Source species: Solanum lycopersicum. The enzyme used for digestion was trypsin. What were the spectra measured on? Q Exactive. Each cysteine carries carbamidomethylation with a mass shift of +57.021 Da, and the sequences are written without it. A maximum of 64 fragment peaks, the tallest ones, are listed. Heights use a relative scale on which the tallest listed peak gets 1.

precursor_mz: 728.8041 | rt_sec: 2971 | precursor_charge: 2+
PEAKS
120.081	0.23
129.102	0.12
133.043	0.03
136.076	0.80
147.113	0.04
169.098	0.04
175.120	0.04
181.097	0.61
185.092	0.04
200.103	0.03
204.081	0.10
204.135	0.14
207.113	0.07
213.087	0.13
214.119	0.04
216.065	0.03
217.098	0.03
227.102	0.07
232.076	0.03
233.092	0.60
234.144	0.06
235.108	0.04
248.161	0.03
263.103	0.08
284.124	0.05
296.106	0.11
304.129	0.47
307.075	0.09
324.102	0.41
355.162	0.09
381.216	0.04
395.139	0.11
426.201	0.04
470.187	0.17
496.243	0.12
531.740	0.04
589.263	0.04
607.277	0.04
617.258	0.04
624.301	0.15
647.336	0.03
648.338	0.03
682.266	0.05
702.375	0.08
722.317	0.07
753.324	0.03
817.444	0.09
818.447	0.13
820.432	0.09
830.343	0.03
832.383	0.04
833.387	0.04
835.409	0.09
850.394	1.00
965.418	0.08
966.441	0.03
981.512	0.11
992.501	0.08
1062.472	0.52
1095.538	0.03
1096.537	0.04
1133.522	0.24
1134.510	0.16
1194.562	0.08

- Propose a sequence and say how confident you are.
  YCAPDPEQDFSK [99%]

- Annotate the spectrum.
  immonium F (120.081), y1-H2O (129.102), immonium C(cam) (133.043), immonium Y (136.076), y1 (147.113), int AP (169.098), int PD-CO (185.092), int CA-CO (204.081), int FS-CO (207.113), int PD (213.087), int FS-H2O (217.098), int PE (227.102), int CA (232.076), y2 (234.144), int FS (235.108), int DF (263.103), int APD (284.124), a2 (296.106), b2 (324.102), int PEQ (355.162), y3 (381.216), b3 (395.139), int DPEQ (470.187), y4 (496.243), y9²⁺ (531.740), y5-NH3 (607.277), int PEQDF (617.258), y5 (624.301), int PDPEQD (682.266), y7-H2O (832.383), y7-H2O iso1 (833.387), y7 (850.394), y8 (965.418), y9 (1062.472), y10 (1133.522)